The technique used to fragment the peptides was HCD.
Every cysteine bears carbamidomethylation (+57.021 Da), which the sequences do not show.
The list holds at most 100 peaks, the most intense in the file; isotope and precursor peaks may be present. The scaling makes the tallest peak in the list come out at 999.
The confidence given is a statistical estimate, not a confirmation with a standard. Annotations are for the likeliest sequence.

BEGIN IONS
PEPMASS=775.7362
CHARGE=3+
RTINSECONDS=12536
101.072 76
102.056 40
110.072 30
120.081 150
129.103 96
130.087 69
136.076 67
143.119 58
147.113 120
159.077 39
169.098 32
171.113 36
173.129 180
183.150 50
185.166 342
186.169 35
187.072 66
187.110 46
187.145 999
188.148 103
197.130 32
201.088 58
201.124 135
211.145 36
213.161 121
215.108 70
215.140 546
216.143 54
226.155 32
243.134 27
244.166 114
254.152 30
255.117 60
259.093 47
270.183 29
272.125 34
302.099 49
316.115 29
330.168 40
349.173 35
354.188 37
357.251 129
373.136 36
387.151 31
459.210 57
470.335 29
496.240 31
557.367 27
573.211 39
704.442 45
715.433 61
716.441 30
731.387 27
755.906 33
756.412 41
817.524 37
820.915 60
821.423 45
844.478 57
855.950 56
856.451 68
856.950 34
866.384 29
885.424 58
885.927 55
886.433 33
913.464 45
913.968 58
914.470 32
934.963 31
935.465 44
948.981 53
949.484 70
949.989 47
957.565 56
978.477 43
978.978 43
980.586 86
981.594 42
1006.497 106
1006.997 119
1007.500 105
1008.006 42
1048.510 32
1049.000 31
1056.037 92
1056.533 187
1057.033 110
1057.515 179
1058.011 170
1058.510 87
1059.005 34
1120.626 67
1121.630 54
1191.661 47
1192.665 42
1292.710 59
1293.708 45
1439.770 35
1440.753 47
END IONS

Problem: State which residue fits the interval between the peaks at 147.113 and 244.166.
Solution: The difference is 97.053, which corresponds to proline (P), residue mass 97.053.

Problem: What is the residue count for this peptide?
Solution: It has 21 residues.

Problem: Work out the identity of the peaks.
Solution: 147.11: y1 +K, 244.17: y2 +P, 357.25: y3 +L, 715.43: y6 +AMR, 844.48: y7 +E, 957.57: y8 +L, 1120.63: y9 +Y, 1191.66: y10 +A, 1292.71: y11 +T, 1439.77: y12 +F, 755.91: y13^2 +A, 855.95: y15^2 +AE, 913.46: y16^2 +D, 948.98: y17^2 +A, 1006.50: y18^2 +D, 1056.04: y19^2 +V, 215.14: b2 +TL, 129.10: y1-H2O, 130.09: y1-NH3, 226.16: y2-H2O, 197.13: b2-H2O, 187.15: a2, 159.08: internal-DA-CO, 183.15: internal-LP-CO, 185.17: internal-LV-CO, 187.07: internal-DA, 201.09: internal-AE, 211.15: internal-LP, 213.16: internal-LV, 243.13: internal-LE, 272.13: internal-AEA, 302.10: internal-DAD, 316.12: internal-DAE, 373.14: internal-DADA, 387.15: internal-ADAE, 102.06: imm E, 120.08: imm F, 136.08: imm Y, 186.17: internal-LV-CO iso1, 188.15: a2 iso1, 216.14: b2 iso1, 716.44: y6 iso1, 756.41: y13^2 iso1, 856.45: y15^2 iso1, 856.95: y15^2 iso2, 913.97: y16^2 iso1, 914.47: y16^2 iso2, 949.48: y17^2 iso1, 949.99: y17^2 iso2, 1007.00: y18^2 iso1, 1007.50: y18^2 iso2, 1008.01: y18^2 iso3, 1056.53: y19^2 iso1, 1057.03: y19^2 iso2, 1121.63: y9 iso1, 1192.67: y10 iso1, 1293.71: y11 iso1

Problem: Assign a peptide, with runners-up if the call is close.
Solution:
#1 TLVDADAEAFTAYLEAMRLPK - confident

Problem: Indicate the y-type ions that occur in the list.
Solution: y1, y2, y3, y6, y7, y8, y9, y10, y11, y12, y13, y15, y16, y17, y18 and y19.

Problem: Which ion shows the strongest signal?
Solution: The peak at m/z 187.145 is assigned to a2, which represents the first 2 residues (TL), charge 1+, minus CO.

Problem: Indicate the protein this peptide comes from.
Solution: Formimidoyltransferase-cyclodeaminase (FTCD, O95954), residues 407 to 427.